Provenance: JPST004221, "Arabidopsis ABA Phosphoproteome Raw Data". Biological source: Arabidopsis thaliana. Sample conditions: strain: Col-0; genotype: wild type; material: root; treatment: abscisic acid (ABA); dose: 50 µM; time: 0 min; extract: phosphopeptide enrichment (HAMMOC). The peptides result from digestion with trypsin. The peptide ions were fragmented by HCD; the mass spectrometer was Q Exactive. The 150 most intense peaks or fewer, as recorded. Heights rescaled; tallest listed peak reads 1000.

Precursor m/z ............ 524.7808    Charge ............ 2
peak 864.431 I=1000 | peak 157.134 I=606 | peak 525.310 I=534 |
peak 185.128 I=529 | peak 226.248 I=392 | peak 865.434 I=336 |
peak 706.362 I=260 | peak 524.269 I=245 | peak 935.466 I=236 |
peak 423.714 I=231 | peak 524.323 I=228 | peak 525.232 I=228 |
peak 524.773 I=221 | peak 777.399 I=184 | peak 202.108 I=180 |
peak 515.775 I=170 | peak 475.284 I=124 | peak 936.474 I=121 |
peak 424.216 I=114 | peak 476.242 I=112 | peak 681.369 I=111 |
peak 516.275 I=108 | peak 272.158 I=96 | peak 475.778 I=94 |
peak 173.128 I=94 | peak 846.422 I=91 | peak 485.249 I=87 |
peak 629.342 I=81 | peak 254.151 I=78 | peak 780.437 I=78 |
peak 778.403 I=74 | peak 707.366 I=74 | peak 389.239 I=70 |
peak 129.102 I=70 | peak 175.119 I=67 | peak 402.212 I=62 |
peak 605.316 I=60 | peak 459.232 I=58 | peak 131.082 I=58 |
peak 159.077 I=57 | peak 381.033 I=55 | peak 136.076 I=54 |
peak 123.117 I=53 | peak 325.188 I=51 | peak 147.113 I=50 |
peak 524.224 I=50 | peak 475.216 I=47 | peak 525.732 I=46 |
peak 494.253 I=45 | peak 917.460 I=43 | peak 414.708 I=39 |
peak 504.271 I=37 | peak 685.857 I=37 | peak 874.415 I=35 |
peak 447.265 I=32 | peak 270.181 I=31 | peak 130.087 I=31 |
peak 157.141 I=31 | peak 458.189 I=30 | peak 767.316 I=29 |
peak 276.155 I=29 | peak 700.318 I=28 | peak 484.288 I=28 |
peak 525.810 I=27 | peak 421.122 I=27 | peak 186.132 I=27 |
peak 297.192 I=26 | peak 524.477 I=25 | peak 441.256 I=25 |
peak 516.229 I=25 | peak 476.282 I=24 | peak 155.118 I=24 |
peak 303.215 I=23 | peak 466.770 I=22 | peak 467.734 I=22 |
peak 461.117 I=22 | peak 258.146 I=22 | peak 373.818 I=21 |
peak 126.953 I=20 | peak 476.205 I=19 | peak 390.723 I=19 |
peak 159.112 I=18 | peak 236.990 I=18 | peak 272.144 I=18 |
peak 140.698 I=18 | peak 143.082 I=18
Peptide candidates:
* LASATTDLEK - 99%
Elemental formula: C44H77N11O18 | Calculated mass: 1047.5448 Da | Precursor error: +2.1 ppm | Backbone bonds with an ion: 9 of 9 | Protein's organism: Arabidopsis thaliana
Labelled peaks:
864.431 y8
157.134 a2
185.128 b2
865.434 y8 isotope
706.362 y6
935.466 y9
423.714 y8-H2O 2+
777.399 y7
515.775 prec-H2O 2+
936.474 y9 isotope
424.216 y8-H2O 2+ isotope
516.275 prec-H2O 2+ isotope
272.158 b3
846.422 y8-H2O
254.151 b3-H2O
778.403 y7 isotope
707.366 y6 isotope
389.239 y3
129.102 y1-H2O
605.316 y5
459.232 y9-H2O 2+
131.082 AS-CO internal
159.077 AS internal
325.188 b4-H2O
147.113 y1
917.460 y9-H2O
504.271 y4
130.087 y1-NH3
276.155 y2
186.132 b2 isotope
258.146 y2-H2O